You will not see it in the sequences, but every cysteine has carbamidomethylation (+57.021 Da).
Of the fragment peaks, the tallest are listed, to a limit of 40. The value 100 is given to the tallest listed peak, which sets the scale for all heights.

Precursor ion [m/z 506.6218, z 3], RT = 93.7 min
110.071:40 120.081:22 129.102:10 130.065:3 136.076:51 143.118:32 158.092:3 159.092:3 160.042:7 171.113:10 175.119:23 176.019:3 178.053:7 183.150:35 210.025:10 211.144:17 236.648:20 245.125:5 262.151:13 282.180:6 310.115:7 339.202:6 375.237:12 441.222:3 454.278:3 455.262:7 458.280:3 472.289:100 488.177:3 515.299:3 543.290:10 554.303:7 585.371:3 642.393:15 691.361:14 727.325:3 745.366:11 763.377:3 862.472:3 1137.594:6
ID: AVPLAGFGYGLPISR
Confidence in the match: 0.99
Not ruled out: nothing close
Modified residues: none
Matched intensity: 74%
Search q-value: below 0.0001
Stretches of unproven order: A1-V2, P3-L4, A5-F7, G8-Y9
Peak labels: {"y4": 472.29, "immonium Y": 136.08, "int. PL-CO": 183.15, "a2": 143.12, "y1": 175.12, "immonium F": 120.08, "y4^2": 236.65, "int. PL": 211.14, "y6": 642.39, "y2": 262.15, "y3": 375.24, "b2": 171.11, "int. PLAGFG": 543.29, "y4-NH3": 455.26, "int. PLA": 282.18, "y11": 1137.59, "int. PLAG": 339.20, "y2-NH3": 245.13, "y5": 585.37, "y4-H2O": 454.28, "y8": 862.47, "y1-NH3": 158.09}

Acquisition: Digestion enzyme: trypsin. Instrument used: Q Exactive.